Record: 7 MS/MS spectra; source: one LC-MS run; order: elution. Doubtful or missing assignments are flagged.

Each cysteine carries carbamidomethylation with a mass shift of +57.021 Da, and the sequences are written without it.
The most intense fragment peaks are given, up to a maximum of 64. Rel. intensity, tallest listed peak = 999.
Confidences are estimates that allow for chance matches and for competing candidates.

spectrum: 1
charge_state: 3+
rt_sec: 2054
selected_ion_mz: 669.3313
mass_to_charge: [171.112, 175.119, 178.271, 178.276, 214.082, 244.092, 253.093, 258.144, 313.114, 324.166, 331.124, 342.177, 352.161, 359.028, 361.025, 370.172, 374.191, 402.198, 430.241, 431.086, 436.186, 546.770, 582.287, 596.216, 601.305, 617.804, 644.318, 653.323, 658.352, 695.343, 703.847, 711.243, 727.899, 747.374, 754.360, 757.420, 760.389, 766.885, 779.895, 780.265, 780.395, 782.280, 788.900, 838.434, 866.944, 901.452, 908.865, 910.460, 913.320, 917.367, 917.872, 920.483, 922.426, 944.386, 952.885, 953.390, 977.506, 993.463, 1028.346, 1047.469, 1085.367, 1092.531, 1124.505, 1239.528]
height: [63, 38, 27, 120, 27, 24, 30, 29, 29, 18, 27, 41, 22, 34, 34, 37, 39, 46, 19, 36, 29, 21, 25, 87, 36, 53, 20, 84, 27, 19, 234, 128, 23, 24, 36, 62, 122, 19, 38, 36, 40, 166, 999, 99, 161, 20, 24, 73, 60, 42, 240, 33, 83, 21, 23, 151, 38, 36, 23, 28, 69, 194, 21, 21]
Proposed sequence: [Acetyl]-GSSGVGLTAAVTTDRETGER
Est. probability: 85%
Elemental formula: C80H136N26O34
Theoretical neutral mass: 2004.9712 Da
Protein match: DNA replication licensing factor MCM3 (MCM3, P24279)
Residues: 436-455
Species: Saccharomyces cerevisiae
Peak labels: y15++ (788.900), y13++ (703.847), y17++ (866.944), y14++ (760.389), y16++ (838.434), y12++ (653.323), y18++ (910.460), int. GL (171.112), y11++ (617.804), y15-H2O++ 13C (780.395), y6++ (374.191), y1+ (175.119), y15-H2O++ (779.895), b4-H2O+ (313.114), y9-NH3+ (1047.469), b4+ (331.124), y10++ (582.287), y6+ (747.374), y18-H2O++ (901.452), y12-H2O++ (644.318)

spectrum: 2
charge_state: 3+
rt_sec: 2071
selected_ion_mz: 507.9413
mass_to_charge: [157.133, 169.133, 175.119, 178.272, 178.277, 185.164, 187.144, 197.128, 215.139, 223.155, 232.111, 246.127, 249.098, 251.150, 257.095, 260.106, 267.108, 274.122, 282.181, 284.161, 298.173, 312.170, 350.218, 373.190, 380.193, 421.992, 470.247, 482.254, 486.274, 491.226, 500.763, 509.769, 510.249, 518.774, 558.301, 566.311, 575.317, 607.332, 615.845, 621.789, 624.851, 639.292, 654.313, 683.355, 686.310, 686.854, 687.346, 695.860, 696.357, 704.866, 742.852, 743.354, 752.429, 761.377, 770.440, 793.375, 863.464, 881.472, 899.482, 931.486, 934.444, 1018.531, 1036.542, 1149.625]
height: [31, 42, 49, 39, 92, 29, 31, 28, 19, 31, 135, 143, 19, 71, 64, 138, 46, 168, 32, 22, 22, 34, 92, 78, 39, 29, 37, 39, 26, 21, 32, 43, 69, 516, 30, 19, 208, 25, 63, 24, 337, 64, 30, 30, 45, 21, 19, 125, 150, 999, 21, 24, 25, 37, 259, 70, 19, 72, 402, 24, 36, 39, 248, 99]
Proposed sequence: LCVLHEKT[Dehydrated]PVSEK
Est. probability: 70%
Alternative assignments: LCVLHEKTPVS[Dehydrated]EK, 10%; LCVLHEKTPVSE[Dehydrated]K, 10%
The site of the modification is ambiguous.
Protein match: Albumin (ALB, P02769)
Residues: 483-495
Species: Bos taurus
Peak labels, assuming the first: y12++ (704.866), y9++ (518.774), y8+ (899.482), y11++ (624.851), y7+ (770.440), y9+ (1036.542), y10++ (575.317), b2+ (274.122), y12-NH3++ (696.357), a2+ (246.127), int. CV (260.106), int. CV-CO (232.111), y12-H2O++ (695.860), y10+ (1149.625), int. VLH (350.218), b3+ (373.190), y8-H2O+ (881.472), int. LH (251.150), int. CVLH (510.249), y11-H2O++ (615.845), int. HE (267.108), y9-H2O++ (509.769), int. PV-CO (169.133), b8++ (482.254), int. LHE (380.193), y9-H2O+ (1018.531), y12+++ (470.247), b5++ (312.170), int. LH-CO (223.155), int. PV (197.128), b4+ (486.274), y7-H2O+ (752.429), int. PVS (284.161), int. HE-H2O (249.098), y10-H2O++ (566.311)

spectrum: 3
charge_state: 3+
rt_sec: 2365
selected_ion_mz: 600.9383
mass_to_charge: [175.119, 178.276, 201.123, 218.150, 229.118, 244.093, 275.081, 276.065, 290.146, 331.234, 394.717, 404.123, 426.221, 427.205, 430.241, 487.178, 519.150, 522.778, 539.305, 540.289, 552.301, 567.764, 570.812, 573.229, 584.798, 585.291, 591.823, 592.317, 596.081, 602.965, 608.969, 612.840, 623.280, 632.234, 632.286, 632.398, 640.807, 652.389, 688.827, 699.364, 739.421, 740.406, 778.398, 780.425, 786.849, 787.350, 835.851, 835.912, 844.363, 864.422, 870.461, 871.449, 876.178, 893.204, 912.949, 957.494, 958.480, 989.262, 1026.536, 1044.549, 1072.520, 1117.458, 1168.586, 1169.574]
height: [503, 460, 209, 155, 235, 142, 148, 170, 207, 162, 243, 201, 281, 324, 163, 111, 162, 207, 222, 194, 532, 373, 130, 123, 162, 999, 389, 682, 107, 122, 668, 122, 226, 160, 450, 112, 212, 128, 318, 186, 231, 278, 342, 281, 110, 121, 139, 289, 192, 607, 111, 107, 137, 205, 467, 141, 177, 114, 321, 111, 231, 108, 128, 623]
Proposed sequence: IDCNEPNSMSLIHN[Deamidated]R
Est. probability: 50%
Alternative assignments: IDCNEPN[Deamidated]SMSLIHNR, 45%
The site of the modification is ambiguous.
Protein match: DNA replication licensing factor MCM4 (MCM4, P30665)
Residues: 374-388
Species: Saccharomyces cerevisiae
Peak labels, assuming the first: y10++ (585.291), y10+ (1169.574), y1+ (175.119), y3+ (427.205), y6+ (740.406), b2+ (229.118), y9+ (1072.520), y11-H2O++ (640.807), a2+ (201.123), y2+ (290.146), int. CNE (404.123), y4+ (540.289), y14++ (844.363), y8+ (958.480), int. DCNE (519.150), b5+ (632.234), y14-NH3++ (835.851), y13++ 13C (787.350), y13++ (786.849), y7+ (871.449)

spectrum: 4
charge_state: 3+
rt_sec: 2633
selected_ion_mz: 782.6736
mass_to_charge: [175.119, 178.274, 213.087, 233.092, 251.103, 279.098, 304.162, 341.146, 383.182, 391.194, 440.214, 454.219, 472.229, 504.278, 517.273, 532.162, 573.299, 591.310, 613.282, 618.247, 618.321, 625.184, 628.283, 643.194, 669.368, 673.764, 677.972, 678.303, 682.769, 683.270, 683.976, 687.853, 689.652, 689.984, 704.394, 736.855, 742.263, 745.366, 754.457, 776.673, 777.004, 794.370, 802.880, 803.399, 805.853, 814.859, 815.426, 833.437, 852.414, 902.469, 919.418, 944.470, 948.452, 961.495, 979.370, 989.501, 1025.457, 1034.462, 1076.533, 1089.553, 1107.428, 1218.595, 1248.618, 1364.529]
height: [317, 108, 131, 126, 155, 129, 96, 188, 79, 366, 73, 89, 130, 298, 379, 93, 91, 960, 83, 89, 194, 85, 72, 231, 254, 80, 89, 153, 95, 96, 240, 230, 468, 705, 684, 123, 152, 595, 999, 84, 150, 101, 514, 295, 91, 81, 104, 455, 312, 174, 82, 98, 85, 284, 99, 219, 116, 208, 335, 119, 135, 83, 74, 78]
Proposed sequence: YDPDQVDDREQQELSLSER and an aluminium ion in place of three protons (+23.958 Da), position not fixed by the fragments
Est. probability: 90%
Protein match: DNA replication licensing factor MCM2 (MCM2, P29469)
Residues: 91-109
Species: Saccharomyces cerevisiae
Peak labels: y5+ (591.310), y6+ (704.394), y12++ (745.366), y13++ (802.880), y7+ (833.437), y3+ (391.194), y1+ (175.119), y14++ (852.414), y4+ (504.278), y8+ (961.495), b5+ (643.194), y11++ (687.853), y17++ (1034.462), a2+ (251.103), b6+ (742.263), precursor-NH3+++ (777.004), int. DP (213.087), b2+ (279.098), y12-NH3++ (736.855), y9+ (1089.553), y17-H2O++ (1025.457), y7-H2O+ (815.426), y13-NH3++ (794.370), y8-NH3+ (944.470), y2+ (304.162), y5-H2O+ (573.299), b5-H2O+ (625.184), precursor-H2O+++ (776.673), y10+ (1218.595)

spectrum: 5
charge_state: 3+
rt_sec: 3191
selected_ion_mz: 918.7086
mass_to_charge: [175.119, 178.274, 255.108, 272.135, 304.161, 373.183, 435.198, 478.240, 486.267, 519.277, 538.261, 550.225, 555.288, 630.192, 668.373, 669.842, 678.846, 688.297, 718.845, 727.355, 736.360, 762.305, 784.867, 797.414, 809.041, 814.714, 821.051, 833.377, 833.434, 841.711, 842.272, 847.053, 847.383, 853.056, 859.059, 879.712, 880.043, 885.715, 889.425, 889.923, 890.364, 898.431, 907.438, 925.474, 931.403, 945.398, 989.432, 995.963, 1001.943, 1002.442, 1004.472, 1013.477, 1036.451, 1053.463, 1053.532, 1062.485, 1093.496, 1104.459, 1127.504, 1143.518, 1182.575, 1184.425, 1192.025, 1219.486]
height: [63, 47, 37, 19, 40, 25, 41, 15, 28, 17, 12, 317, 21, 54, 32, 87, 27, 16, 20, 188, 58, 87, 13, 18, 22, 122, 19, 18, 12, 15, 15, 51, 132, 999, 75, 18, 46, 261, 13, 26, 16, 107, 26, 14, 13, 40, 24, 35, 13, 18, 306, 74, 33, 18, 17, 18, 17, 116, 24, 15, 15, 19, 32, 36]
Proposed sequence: DRYDPDQVDDREQQELS[Phospho]LS[Phospho]ER as its M+1 isotope
Est. probability: 99%
Elemental formula: C105H167N33O50P2
Theoretical neutral mass: 2752.1015 Da
Protein match: DNA replication licensing factor MCM2 (MCM2, P29469)
Residues: 89-109
Species: Saccharomyces cerevisiae
Peak labels: b4+ (550.225), precursor-H3PO4+++ (885.715), b9+ (1104.459), b6+ (762.305), y1+ (175.119), b3+ (435.198), b15++ (945.398), y2+ (304.161), b2-NH3+ (255.108), b10+ (1219.486), b17-H3PO4++ (1036.451), y4-H3PO4+ (486.267), y3-H3PO4+ (373.183), b8+ (989.432), b2+ (272.135), b16++ 13C (1002.442), y17-H3PO4++ (1053.463), b11++ (688.297), b7+ (890.364), b16++ (1001.943)

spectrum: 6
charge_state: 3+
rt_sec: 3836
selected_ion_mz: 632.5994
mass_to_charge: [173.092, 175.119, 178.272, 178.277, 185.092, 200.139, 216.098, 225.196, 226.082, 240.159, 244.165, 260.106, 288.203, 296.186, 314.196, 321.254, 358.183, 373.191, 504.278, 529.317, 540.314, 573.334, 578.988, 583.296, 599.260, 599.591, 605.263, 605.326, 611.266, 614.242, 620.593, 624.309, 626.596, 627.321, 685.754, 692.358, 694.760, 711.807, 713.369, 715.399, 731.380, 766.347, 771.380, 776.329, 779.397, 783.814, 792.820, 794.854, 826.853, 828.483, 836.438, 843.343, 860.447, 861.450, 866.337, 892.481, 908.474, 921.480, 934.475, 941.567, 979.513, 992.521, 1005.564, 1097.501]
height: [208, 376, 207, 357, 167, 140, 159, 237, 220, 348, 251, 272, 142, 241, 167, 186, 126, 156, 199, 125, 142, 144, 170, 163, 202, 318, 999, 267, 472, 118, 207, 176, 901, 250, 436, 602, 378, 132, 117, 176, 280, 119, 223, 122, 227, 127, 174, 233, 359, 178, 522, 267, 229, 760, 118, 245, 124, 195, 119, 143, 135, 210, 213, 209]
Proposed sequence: ENTELNCFQVDLTM[Oxidation]K with a calcium ion in place of two protons (+37.947 Da); the site is not settled
Est. probability: 30%
Peak labels: precursor-H2O+++ (626.596), precursor-CH4SO+++ (611.266), y13++ (826.853), b7-H2O+ (843.343), y13-CH4SO++ (794.854), b2-H2O+ (226.082), a2+ (216.098), y11++ (711.807), y12++ (776.329)

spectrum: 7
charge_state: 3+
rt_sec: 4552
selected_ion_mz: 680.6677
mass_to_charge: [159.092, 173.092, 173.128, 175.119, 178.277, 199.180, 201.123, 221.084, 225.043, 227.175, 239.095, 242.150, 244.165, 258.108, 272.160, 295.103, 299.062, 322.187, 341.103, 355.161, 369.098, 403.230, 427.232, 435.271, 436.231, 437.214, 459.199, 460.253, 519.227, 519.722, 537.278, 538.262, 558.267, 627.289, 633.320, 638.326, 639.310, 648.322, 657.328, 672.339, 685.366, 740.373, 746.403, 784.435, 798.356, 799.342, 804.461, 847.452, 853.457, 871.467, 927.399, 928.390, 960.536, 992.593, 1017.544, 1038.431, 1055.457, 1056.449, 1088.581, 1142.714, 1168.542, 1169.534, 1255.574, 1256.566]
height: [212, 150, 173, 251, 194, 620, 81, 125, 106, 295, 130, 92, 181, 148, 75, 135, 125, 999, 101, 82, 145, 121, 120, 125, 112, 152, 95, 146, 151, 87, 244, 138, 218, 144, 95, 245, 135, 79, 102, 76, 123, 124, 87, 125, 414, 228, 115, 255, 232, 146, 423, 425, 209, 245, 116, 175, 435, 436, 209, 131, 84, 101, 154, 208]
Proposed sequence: IIWGTNVSIQECTTNFR as its M+1 isotope
Est. probability: 40%
Alternative assignments: IIWGTNVSIQ[Deamidated]ECTTNFR, 35%; IIWGTNVSIQECTTN[Deamidated]FR, 15%
Protein match: DNA replication licensing factor MCM4 (MCM4, P30665)
Residues: 179-195
Species: Saccharomyces cerevisiae
Peak labels, assuming the first: y2+ (322.187), a2+ (199.180), y8+ (1055.457), y7+ (927.399), y6+ (798.356), b2+ (227.175), y1+ (175.119), y5+ (638.326), y4+ (537.278), b8-H2O+ (853.457), imm(W) (159.092), y8-NH3+ (1038.431), int. SI-CO (173.128), y10+ (1255.574), y8-H2O++ (519.227), int. QE (258.108), b8+ (871.467), b7+ (784.435), b6+ (685.366), y3+ (436.231), int. WGTN (459.199), int. IQ (242.150), y8-NH3++ (519.722), y9+ (1168.542), int. SI (201.123)

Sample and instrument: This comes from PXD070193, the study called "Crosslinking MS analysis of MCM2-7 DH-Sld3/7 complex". The biological material was derived from Saccharomyces cerevisiae. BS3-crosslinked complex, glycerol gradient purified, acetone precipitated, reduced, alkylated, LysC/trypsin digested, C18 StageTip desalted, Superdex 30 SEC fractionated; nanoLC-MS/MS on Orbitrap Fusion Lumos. Sample conditions: run type: fraction series; material: purified MCM2-7 double hexamer-Sld3/Sld7 protein complex; treatment: BS3 crosslinking; dose: 5 mM BS3; extract: tryptic peptides, size exclusion enriched crosslinked peptides; fraction: SEC fraction 10. The digest was prepared with trypsin. The experiment used Orbitrap Fusion Lumos as its mass spectrometer.